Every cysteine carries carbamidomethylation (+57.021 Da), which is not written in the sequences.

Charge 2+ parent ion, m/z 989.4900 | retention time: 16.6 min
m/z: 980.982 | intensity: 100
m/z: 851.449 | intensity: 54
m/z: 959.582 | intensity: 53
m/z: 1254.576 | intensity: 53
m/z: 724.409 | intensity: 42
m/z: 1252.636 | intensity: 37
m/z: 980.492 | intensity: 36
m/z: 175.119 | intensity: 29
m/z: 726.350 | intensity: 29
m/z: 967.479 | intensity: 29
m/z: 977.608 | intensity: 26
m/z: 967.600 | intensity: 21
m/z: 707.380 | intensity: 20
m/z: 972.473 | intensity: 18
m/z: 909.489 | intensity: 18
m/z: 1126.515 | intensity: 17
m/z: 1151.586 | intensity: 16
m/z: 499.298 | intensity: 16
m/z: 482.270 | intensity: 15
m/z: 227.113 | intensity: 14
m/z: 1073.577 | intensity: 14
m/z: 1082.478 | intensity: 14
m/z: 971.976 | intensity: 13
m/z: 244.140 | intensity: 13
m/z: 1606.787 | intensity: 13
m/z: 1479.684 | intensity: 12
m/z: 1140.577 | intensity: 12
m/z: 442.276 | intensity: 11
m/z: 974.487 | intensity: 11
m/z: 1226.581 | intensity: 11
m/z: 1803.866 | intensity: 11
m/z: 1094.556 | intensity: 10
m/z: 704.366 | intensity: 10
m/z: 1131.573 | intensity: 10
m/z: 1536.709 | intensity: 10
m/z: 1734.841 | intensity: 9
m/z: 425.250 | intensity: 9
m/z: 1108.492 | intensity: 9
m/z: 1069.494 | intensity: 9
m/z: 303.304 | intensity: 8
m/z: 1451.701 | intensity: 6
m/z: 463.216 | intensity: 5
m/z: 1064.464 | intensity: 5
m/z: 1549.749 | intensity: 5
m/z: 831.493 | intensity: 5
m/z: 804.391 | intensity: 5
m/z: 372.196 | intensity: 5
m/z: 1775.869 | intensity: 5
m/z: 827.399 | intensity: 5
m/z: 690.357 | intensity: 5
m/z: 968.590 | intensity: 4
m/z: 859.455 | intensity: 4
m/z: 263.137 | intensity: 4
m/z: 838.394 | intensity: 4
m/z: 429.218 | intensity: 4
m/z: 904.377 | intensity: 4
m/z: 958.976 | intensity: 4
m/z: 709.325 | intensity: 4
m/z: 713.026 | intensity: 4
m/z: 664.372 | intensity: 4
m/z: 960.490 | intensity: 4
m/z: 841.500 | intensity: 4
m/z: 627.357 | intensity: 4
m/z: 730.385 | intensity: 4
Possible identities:
1. SRQGPAETGGQGQPQGPGLR (99%)
Chemical formula: C80H132N30O29 | Monoisotopic mass: 1976.9776 Da | Backbone bonds with an ion: 13 of 19 | Protein match: Protein SCO2 homolog, mitochondrial (SCO2, O43819) | Protein positions: 39-58 | Organism: Homo sapiens | Neutral mass: 1976.965 Da | Stretches of unproven order: S1-R2, P5-E7, G10-Q11, P17-L19
Fragment matches:
y1+: 175.119
b2-NH3+: 227.113
b2+: 244.140
b3+: 372.196
y4-NH3+: 425.250
b4+: 429.218
y4+: 442.276
y5-NH3+: 482.270
y5+: 499.298
y6+: 627.357
y7-NH3+: 707.380
b7-NH3+: 709.325
y7+: 724.409
b7+: 726.350
b8+: 827.399
y9+: 909.489
precursor-H2O++: 980.492
precursor-NH3++: 980.982
b11+: 1069.494
y11+: 1094.556
b12+: 1126.515
y12+: 1151.586
a13+: 1226.581
y13+: 1252.636
b13+: 1254.576
a15+: 1451.701
b15+: 1479.684
b16+: 1536.709
y16+: 1549.749
y17+: 1606.787
y18+: 1734.841
a19+: 1775.869
b19+: 1803.866

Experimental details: This sample is of Homo sapiens origin. Recorded for this sample: strain: HEK293; material: cells; extract: total proteome; method: SILAC labelling; fraction: 08. For these spectra the fragmentation method was HCD.